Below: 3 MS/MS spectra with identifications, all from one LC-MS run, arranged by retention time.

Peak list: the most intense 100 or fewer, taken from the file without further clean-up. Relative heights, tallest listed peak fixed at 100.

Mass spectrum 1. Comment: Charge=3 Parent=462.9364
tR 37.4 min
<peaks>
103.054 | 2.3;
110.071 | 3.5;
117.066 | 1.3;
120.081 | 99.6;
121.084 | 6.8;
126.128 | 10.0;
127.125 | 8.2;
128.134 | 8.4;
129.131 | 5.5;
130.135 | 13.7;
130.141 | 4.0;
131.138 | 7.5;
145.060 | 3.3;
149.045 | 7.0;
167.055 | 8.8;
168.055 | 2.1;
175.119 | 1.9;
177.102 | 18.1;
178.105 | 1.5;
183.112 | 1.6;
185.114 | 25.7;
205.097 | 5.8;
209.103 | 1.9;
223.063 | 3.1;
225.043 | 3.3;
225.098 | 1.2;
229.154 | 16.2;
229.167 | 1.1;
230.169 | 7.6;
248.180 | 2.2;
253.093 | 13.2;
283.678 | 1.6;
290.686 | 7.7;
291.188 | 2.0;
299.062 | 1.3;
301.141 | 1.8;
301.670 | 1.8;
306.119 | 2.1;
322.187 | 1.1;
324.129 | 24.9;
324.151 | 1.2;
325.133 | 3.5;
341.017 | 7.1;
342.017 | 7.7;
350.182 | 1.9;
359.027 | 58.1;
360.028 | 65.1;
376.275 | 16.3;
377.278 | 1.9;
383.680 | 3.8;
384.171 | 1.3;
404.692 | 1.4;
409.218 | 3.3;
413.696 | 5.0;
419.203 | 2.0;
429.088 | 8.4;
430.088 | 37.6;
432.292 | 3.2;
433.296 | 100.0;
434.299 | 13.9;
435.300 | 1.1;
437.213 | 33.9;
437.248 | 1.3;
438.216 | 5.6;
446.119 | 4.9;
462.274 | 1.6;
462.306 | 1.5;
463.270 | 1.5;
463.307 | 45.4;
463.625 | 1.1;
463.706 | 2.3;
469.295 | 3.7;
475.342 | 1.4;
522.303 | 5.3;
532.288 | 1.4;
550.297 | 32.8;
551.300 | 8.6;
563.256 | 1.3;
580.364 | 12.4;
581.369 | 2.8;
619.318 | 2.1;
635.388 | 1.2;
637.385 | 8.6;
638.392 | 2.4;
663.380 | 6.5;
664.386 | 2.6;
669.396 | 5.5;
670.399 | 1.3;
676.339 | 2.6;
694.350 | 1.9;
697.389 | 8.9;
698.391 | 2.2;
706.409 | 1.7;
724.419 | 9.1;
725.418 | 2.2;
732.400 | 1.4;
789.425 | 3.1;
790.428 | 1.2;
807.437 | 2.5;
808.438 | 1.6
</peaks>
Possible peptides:
#1 DHALLISGFGK(+229.16), 99%
Modifications: a TMT 6/10/11-plex tag on K11 | Cleavages seen: 9 of 10
Matched peaks: 110.071: imm. H, 117.066: internal SG-CO, 120.081: imm. F, 121.084: imm. F 13C, 126.128: tag reporter, 127.125: tag reporter, 128.134: tag reporter, 129.131: tag reporter, 130.135: tag reporter, 130.141: tag reporter, 131.138: tag reporter, 145.060: internal SG, 177.102: internal GF-CO, 178.105: internal GF-CO 13C, 205.097: internal GF, 209.103: internal HA, 225.098: a2, 230.169: cleaved tag, 253.093: b2, 290.686: y3++, 291.188: y3++ 13C, 306.119: b3-H2O, 322.187: internal HAL, 324.129: b3, 325.133: b3 13C, 376.275: y1, 377.278: y1 13C, 409.218: a4, 419.203: b4-H2O, 433.296: y2, 434.299: y2 13C, 435.300: y2 13C2, 437.213: b4, 438.216: b4 13C, 522.303: a5, 532.288: b5-H2O, 550.297: b5, 551.300: b5 13C, 580.364: y3, 581.369: y3 13C, 635.388: a6, 637.385: y4, 638.392: y4 13C, 663.380: b6, 664.386: b6 13C, 706.409: y5-H2O, 724.419: y5, 725.418: y5 13C, 732.400: b7-H2O, 789.425: b8-H2O, 790.428: b8-H2O 13C, 807.437: b8, 808.438: b8 13C

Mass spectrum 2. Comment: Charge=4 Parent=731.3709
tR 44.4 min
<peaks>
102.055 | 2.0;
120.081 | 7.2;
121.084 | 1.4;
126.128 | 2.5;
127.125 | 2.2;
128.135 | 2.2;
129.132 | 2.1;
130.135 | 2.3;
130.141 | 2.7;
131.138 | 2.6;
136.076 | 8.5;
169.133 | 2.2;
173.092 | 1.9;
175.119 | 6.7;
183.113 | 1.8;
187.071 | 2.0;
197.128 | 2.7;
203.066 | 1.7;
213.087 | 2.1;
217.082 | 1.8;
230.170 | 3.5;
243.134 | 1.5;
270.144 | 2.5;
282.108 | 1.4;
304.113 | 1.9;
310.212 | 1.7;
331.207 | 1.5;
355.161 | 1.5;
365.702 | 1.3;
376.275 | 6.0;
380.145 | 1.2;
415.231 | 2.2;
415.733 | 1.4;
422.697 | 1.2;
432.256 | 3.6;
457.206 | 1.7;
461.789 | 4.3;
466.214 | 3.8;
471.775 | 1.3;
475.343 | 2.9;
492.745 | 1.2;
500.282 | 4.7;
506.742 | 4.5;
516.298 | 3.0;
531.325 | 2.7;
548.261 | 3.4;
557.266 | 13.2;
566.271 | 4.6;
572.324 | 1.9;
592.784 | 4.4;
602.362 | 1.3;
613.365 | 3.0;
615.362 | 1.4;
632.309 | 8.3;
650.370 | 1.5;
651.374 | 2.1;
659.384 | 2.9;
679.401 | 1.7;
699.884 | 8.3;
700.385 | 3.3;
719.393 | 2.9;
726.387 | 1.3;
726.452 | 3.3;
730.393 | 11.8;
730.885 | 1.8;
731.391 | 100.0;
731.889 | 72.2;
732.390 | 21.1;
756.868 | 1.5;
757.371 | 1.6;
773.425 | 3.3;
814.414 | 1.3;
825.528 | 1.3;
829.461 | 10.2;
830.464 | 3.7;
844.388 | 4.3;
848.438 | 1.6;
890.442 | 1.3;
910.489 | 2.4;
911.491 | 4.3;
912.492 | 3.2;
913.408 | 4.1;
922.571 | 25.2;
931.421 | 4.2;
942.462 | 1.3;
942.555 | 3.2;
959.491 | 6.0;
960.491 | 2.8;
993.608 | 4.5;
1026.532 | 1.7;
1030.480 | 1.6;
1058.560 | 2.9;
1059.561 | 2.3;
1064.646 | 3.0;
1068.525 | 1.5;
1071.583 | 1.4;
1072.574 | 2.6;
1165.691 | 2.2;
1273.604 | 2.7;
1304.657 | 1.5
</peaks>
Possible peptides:
#1 (+229.16)-ANTVDVIEEN(+0.98)GVSEYLGENGAVTGVR, 90%
Modifications: a TMT 6/10/11-plex tag on the N-terminus and deamidation on N10 | Cleavages seen: 13 of 25
Matched peaks: 102.055: imm. E, 126.128: tag reporter, 127.125: tag reporter, 128.135: tag reporter, 129.132: tag reporter, 130.135: tag reporter, 130.141: tag reporter, 131.138: tag reporter, 136.076: imm. Y, 175.119: y1, 230.170: cleaved tag, 331.207: y3, 380.145: internal SEY, 415.231: y4-NH3, 432.256: y4, 516.298: b3, 531.325: y5, 602.362: y6, 615.362: b4, 659.384: y7, 773.425: y8, 829.461: b6, 830.464: b6 13C, 942.462: y10-NH3, 959.491: y10, 960.491: y10 13C, 1071.583: b8, 1072.574: y11

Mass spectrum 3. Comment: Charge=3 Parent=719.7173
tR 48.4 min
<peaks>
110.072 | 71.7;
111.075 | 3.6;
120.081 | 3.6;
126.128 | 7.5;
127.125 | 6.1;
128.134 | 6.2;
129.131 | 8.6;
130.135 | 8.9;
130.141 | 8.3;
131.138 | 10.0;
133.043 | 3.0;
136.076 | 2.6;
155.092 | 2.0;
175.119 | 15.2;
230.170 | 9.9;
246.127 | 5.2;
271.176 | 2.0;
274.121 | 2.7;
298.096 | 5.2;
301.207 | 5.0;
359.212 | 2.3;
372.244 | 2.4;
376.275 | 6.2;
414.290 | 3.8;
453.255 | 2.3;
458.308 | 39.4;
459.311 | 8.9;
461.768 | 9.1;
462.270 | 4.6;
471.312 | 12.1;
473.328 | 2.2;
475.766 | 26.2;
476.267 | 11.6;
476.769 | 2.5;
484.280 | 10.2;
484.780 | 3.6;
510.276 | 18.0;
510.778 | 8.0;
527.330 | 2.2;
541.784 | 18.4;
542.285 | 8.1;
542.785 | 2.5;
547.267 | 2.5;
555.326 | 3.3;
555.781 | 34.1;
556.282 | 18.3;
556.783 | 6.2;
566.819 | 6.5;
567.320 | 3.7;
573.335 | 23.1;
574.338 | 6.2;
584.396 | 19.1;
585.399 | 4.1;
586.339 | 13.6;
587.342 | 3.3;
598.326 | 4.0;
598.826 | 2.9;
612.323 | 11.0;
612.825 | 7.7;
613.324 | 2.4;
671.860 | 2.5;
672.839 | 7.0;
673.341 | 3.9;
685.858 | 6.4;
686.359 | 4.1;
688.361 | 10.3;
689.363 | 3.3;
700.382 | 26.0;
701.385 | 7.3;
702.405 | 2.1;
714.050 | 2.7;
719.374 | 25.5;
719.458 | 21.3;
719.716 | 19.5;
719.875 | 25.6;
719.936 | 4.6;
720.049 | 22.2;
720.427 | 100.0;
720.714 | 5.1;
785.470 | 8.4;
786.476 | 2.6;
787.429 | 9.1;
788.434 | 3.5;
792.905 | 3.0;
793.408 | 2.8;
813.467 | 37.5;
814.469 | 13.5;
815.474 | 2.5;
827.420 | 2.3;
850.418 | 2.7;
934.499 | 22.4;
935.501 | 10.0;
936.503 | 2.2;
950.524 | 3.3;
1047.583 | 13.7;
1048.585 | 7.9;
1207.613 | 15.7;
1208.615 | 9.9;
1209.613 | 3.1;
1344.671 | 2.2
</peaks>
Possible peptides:
#1 (+229.16)-AIGDNLHC(+57.02)IFVDN(+0.98)GLLR, 99%
Modifications: a TMT 6/10/11-plex tag on the N-terminus, carbamidomethylation on C8 and deamidation on N13 | Cleavages seen: 14 of 16
Matched peaks: 110.072: imm. H, 111.075: imm. H 13C, 120.081: imm. F, 126.128: tag reporter, 127.125: tag reporter, 128.134: tag reporter, 129.131: tag reporter, 130.135: tag reporter, 130.141: tag reporter, 131.138: tag reporter, 133.043: imm. C(cam), 175.119: y1, 230.170: cleaved tag, 246.127: internal C(+57.02)I-CO, 271.176: y2-NH3, 274.121: internal C(+57.02)I, 298.096: internal HC(+57.02), 301.207: b1, 414.290: b2, 458.308: y4, 459.311: y4 13C, 471.312: b3, 475.766: b7++, 476.267: b7++ 13C, 476.769: b7++ 13C2, 547.267: b8-NH3++, 555.781: b8++, 556.282: b8++ 13C, 556.783: b8++ 13C2, 573.335: y5, 574.338: y5 13C, 586.339: b4, 587.342: b4 13C, 612.323: b9++, 612.825: b9++ 13C, 613.324: b9++ 13C2, 672.839: y11++, 673.341: y11++ 13C, 685.858: b10++, 686.359: b10++ 13C, 688.361: y6, 689.363: y6 13C, 700.382: b5, 701.385: b5 13C, 719.716: p+++, 720.049: p+++ 13C, 785.470: a6, 786.476: a6 13C, 787.429: y7, 788.434: y7 13C, 792.905: b12++, 793.408: b12++ 13C, 813.467: b6, 814.469: b6 13C, 815.474: b6 13C2, 850.418: b13++, 934.499: y8, 935.501: y8 13C, 936.503: y8 13C2, 950.524: b7, 1047.583: y9, 1048.585: y9 13C, 1207.613: y10, 1208.615: y10 13C, 1209.613: y10 13C2, 1344.671: y11

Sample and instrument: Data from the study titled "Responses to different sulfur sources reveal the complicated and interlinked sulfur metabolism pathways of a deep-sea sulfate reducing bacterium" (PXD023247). Organism: Oceanidesulfovibrio marinus. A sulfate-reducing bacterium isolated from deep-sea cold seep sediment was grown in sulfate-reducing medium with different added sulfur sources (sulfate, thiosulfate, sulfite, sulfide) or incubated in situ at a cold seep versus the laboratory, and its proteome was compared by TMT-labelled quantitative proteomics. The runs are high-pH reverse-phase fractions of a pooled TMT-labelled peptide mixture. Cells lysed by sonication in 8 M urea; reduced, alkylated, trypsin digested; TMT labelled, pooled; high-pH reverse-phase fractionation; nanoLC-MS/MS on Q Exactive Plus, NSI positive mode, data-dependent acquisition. Sample details: run type: fraction series; strain: CS1; material: cells. The digestion used trypsin. Instrument = Q Exactive Plus; fragmentation = HCD.